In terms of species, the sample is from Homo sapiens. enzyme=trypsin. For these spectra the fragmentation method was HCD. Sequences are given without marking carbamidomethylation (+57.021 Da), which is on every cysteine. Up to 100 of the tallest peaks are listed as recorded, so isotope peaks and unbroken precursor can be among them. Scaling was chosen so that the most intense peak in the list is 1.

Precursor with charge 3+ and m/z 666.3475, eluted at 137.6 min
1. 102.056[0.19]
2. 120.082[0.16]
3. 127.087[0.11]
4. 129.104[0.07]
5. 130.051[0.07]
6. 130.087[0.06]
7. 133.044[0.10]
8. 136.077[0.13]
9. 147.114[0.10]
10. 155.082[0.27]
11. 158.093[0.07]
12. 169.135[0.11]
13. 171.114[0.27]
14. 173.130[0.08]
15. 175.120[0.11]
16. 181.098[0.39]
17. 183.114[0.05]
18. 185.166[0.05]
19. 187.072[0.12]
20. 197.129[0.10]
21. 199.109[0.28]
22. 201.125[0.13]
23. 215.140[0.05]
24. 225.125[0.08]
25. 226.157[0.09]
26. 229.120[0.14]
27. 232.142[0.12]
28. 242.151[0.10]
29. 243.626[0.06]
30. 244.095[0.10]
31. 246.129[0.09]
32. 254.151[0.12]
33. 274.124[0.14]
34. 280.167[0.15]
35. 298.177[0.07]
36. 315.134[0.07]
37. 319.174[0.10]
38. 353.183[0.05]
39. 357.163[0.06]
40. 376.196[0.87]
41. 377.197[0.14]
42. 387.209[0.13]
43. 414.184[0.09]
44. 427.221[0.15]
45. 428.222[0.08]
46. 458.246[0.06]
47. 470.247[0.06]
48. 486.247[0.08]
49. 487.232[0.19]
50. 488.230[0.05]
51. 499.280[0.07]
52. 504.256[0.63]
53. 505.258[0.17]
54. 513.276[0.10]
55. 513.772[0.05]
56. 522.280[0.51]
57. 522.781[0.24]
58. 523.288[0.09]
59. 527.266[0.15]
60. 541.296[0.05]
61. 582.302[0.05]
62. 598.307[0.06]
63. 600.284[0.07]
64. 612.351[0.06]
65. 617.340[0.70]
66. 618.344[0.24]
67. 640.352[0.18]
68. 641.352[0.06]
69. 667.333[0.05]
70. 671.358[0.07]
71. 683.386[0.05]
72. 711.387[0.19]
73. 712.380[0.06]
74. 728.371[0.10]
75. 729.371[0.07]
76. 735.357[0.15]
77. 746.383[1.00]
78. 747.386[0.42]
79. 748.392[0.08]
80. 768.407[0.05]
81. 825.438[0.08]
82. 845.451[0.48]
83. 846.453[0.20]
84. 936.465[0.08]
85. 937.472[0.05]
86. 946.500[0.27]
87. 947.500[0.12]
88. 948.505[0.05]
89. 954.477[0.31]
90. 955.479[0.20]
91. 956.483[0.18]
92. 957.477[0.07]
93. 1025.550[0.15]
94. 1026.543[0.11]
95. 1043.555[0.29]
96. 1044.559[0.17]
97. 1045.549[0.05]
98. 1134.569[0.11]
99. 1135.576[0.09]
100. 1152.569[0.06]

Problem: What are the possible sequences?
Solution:
  GPVCLLAGGEPTVQ[+0.9840]LQGSGR, 99%

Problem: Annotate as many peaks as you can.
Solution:
- 102.06: imm. E
- 127.09: a2
- 133.04: imm. C(cam)
- 155.08: b2
- 158.09: y1-17
- 169.14: int. PV-28
- 171.11: int. PT-28
- 173.13: int. TV-28
- 175.12: y1
- 181.10: int. PT-18
- 183.11: int. TV-18
- 187.07: int. GE
- 197.13: int. PV
- 199.11: int. PT
- 201.13: int. TV
- 226.16: a3
- 229.12: int. VQ[+0.9840]
- 232.14: y2
- 242.15: int. LQ
- 243.63: y5-18^2
- 244.10: int. GGE
- 246.13: int. CL-28
- 254.15: b3
- 274.12: int. CL
- 280.17: int. PTV-18
- 298.18: int. PTV
- 315.13: int. AGGE
- 319.17: y3
- 357.16: int. PVC
- 376.20: y4
- 377.20: y4 isotope
- 387.21: int. CLL
- 414.18: b4
- 427.22: int. EPTV
- 428.22: int. EPTV isotope
- 458.25: int. CLLA
- 470.25: int. PVCL
- 486.25: y5-18
- 487.23: y5-17
- 504.26: y5
- 505.26: y5 isotope
- 513.28: y10-18^2
- 522.28: y10^2
- 522.78: y10^2 isotope
- 527.27: b5
- 617.34: y6
- 618.34: y6 isotope
- 640.35: b6
- 641.35: b6 isotope
- 711.39: b7
- 728.37: y7-18
- 729.37: y7-18 isotope
- 746.38: y7
- 747.39: y7 isotope
- 748.39: y7 2nd isotope
- 768.41: b8
- 825.44: b9
- 845.45: y8
- 846.45: y8 isotope
- 936.47: b10-18
- 937.47: b10-18 isotope
- 946.50: y9
- 947.50: y9 isotope
- 948.51: y9 2nd isotope
- 954.48: b10
- 955.48: b10 isotope
- 956.48: b10 2nd isotope
- 1025.55: y10-18
- 1043.56: y10
- 1044.56: y10 isotope
- 1134.57: b12-18
- 1135.58: b12-18 isotope
- 1152.57: b12

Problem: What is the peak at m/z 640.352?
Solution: The peak at m/z 640.352 is assigned to b6, which represents the first 6 residues (GPVCLL), charge 1+.

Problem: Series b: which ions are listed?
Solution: b2, b3, b4, b5, b6, b7, b8, b9, b10 and b12.

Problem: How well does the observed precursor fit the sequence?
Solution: The calculated value is m/z 666.3422, and the resulting error is +8.0 ppm.